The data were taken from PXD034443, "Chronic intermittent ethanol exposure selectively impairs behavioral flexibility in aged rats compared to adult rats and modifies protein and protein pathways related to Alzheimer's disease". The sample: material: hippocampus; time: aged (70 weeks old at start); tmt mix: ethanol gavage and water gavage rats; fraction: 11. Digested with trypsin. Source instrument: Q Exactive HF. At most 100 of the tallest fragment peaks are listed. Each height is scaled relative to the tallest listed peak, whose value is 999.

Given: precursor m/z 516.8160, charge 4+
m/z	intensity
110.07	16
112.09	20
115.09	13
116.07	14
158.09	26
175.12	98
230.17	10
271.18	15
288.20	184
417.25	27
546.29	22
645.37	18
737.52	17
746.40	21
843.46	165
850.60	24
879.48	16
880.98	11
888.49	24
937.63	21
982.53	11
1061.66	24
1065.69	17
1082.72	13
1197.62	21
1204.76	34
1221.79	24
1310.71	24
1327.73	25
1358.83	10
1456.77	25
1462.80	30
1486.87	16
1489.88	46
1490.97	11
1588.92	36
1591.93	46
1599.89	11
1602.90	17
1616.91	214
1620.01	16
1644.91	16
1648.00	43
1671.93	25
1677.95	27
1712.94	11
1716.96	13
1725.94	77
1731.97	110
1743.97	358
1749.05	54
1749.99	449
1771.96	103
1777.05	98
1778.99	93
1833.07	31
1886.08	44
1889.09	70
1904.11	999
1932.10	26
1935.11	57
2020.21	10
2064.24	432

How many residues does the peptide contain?
Peptide length = 12 residues.

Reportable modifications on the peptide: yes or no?
Yes. Mods: a TMTpro tag on the N-terminus and a TMTpro tag on K1.

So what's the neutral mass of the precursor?
It comes to 2063.235 Da, via (m/z − 1.00728) × 4.

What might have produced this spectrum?
- [TMTpro]-K[TMTpro]LSQRPTVEELR (high)

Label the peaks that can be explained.
112.09	immonium R-NH3
158.09	y1-NH3+
175.12	y1+
271.18	y2-NH3+
288.20	y2+
417.25	y3+
546.29	y4+
737.52	b1+
746.40	y6+
843.46	y7+
850.60	b2+
937.63	b3+
982.53	y8-NH3+
1065.69	b4+
1197.62	y10-NH3+
1204.76	b5-NH3+
1221.79	b5+
1310.71	y11-NH3+
1327.73	y11+
1620.01	a9+
1648.00	b9+
1749.05	a10+
1777.05	b10+
2064.24	prec+